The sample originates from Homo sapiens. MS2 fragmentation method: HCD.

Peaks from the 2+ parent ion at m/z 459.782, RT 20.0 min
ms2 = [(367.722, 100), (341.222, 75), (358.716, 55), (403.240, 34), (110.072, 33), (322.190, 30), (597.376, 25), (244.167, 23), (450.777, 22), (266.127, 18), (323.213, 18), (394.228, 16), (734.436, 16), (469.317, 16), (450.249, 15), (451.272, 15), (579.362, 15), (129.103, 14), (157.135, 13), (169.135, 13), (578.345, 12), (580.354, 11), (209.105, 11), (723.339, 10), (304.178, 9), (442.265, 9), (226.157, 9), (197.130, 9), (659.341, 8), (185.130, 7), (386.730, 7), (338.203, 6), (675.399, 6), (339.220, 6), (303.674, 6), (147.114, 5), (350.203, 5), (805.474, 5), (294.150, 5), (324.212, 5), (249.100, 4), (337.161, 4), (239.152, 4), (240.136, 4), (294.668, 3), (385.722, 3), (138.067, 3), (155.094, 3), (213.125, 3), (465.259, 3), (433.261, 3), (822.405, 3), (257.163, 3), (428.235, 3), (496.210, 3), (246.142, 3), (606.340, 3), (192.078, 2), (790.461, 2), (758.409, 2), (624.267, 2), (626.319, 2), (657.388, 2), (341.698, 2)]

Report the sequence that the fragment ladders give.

The precursor m/z of 459.782 at charge 2+ translates to a neutral mass of 917.549 Da.

y ladder as read from the C-terminus, with water plus a proton (19.018) as the base:
y1 147.114: +128.096 = K
y2 244.167: +97.053 = P
y3 341.222: +97.055 = P
y4 469.317: +128.095 = K
y5 597.376: +128.059 = Q
y6 734.436: +137.060 = H
y7 805.474: +71.038 = A
Gap from the last y ion to MH+: 113.08 = L/I

b series, reading in from the N-terminus, initial value a proton (1.007):
b2 185.130: +184.123 = possibly A + L/I
b3 322.190: +137.060 = H
b4 450.249: +128.059 = Q
b5 578.345: +128.096 = K
b6 675.399: +97.054 = P
Final b -> MH+ less water: 225.15 = possibly K + P

Assigned peptide LAHQKPPK, theoretical mass 917.545 Da. Telling L from I takes more than these masses.

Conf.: 0.99
Marked peaks:
110.07 H immonium
129.10 y1-H2O
147.11 y1
157.14 a2
185.13 b2
209.11 internal-AH
226.16 y2-H2O
244.17 y2
257.16 internal-QK
266.13 internal-HQ
304.18 b3-H2O
322.19 b3
323.21 y3-H2O
337.16 internal-AHQ
338.20 b6++
341.22 y3
367.72 y6++
386.73 b7++
403.24 y7++
450.25 b4
450.78 precursor-H2O++
451.27 precursor-NH3++
465.26 internal-AHQK
469.32 y4
578.35 b5
580.35 y5-NH3
597.38 y5
657.39 b6-H2O
675.40 b6
734.44 y6
805.47 y7